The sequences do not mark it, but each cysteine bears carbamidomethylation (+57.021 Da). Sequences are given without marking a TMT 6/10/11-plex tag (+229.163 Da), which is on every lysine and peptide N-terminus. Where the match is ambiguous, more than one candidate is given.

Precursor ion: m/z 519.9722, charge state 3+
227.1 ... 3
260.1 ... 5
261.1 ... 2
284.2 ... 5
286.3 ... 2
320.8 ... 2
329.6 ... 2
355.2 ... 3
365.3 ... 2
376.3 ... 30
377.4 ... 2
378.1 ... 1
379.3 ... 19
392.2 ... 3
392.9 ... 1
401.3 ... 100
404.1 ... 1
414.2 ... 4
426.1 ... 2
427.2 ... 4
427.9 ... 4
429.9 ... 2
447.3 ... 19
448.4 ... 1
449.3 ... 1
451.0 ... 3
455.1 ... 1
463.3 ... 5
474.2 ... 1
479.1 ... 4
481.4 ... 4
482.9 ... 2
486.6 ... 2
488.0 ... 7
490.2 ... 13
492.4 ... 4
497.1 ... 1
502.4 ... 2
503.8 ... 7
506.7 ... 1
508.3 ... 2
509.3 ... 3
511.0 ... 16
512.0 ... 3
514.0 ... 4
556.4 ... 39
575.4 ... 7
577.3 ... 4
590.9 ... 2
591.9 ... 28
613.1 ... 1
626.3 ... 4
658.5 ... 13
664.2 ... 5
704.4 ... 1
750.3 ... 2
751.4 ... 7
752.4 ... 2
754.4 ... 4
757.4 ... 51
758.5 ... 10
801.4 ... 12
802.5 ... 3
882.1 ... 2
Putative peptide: QATQVPEGAAK - 99%
Calculated mass: 1556.8928 Da | Mass error: +1.3 ppm | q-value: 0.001 | Measured neutral mass: 1556.895 Da | Specificity: one end was not made by the enzyme | Stretches of unproven order: Q1-Q4, G8-A9
Annotated peaks: y1+ (376.3), y1+ 13C (377.4), b5++ (379.3), a2+ or y6++ (401.3), b6++ (427.9), y2+ (447.3), y2+ 13C (448.4), y7++ (451.0), b7++ (492.4), a3+ (502.4), b9++ (556.4), y4+ (575.4), b10++ or y10-H2O++ (591.9), b4+ (658.5), y5+ (704.4), b5+ (757.4), b5+ 13C (758.5), y6+ (801.4), y6+ 13C (802.5)

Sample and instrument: Sample species: Homo sapiens. Recorded for this sample: material: cells (streptavidin-enriched proximity-labeled proteins); genotype: doxycycline-inducible AT1R-APEX overexpression; extract: biotin-streptavidin enrichment; method: TMT multiplexed labeling, Orbitrap. The protein sample was treated with trypsin for digestion. Fragmented by CID. MS2 resolution: low (0.5 m/z tolerance).